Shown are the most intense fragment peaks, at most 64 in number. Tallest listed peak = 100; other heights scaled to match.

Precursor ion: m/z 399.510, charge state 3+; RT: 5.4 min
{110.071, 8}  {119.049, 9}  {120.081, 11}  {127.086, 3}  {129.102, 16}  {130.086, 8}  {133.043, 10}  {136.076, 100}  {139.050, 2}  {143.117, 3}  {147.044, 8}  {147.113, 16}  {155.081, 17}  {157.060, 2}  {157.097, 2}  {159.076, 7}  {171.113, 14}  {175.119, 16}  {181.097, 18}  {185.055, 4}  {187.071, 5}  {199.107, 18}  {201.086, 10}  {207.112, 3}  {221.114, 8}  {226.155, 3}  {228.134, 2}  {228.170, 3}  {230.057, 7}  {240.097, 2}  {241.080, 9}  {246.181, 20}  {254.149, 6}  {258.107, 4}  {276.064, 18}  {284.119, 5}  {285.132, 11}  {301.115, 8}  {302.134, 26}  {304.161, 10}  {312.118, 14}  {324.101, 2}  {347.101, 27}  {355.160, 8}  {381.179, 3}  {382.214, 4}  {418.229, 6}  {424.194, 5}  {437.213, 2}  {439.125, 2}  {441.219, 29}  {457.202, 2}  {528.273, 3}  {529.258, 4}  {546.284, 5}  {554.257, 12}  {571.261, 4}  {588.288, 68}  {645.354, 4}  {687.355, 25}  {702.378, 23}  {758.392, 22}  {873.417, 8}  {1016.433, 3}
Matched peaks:
- y1 +R, 175.119
- y2 +E, 304.161
- y3 +H, 441.219
- y3++, 221.114
- y4 +F, 588.288
- y5 +V, 687.355
- y6 +A, 758.392
- y7 +D, 873.417
- y7++, 437.213
- b2 +YC(cam), 324.101
- b3 +D, 439.125
- y3-NH3, 424.194
- y4-NH3, 571.261
- internal AV-CO, 143.117
- internal DA-CO, 159.076
- internal AV, 171.113
- internal DA, 187.071
- internal C(cam)D, 276.064
- internal FH, 285.132
- internal C(cam)DA, 347.101
- immonium H, 110.071
- immonium F, 120.081
- immonium C(cam), 133.043
- immonium Y, 136.076
Putative peptide: YC(cam)DAVFHER (firm)
Formula: C52H73N15O16S | Calculated monoisotopic mass: 1195.5080 Da | Share of listed intensity explained: 56% | Cleavages seen: 7 of 8 | Observed mass: 1195.508 Da | Stretches of unproven order: Y1-C2

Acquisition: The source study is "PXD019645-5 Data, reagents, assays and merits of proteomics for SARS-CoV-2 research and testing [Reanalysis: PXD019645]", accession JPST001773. Peptides were generated by digestion with trypsin. Analysis was carried out on Orbitrap Fusion Lumos.